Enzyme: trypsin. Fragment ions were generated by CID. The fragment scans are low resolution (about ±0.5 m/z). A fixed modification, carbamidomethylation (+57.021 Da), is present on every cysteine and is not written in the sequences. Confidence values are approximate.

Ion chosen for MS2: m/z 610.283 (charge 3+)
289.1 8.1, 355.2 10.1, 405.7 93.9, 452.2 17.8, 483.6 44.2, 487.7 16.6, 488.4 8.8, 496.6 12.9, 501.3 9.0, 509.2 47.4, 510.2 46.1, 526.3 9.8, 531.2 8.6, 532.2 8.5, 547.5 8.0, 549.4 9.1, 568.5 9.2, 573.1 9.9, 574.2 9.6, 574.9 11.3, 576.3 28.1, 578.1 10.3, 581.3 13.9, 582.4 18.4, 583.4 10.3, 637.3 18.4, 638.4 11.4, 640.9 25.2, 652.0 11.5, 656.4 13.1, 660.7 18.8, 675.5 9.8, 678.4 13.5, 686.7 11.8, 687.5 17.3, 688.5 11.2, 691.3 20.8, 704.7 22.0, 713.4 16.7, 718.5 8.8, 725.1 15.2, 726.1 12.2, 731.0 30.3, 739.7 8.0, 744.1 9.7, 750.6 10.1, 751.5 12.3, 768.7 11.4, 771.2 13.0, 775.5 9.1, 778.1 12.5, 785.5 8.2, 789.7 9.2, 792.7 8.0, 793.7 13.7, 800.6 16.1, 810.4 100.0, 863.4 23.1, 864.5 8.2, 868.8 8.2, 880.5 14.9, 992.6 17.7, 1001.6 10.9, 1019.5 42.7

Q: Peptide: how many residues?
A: Residues: 17.

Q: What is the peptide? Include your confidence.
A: {"FSWGAEGQK(+27.99)PGFGYGGR": "probable"}

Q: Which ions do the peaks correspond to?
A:
289.1 y3
452.2 y4
509.2 y5
656.4 y6
713.4 y7
810.4 y8
405.7 y8²⁺
483.6 y9²⁺
576.3 y11²⁺
640.9 y12²⁺
863.4 b8
1019.5 b9
864.5 b8+i

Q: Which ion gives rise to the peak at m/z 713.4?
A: You are looking at y7 at m/z 713.4, which corresponds to the last 7 residues (GFGYGGR), charge 1+.

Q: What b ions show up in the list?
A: b8 and b9.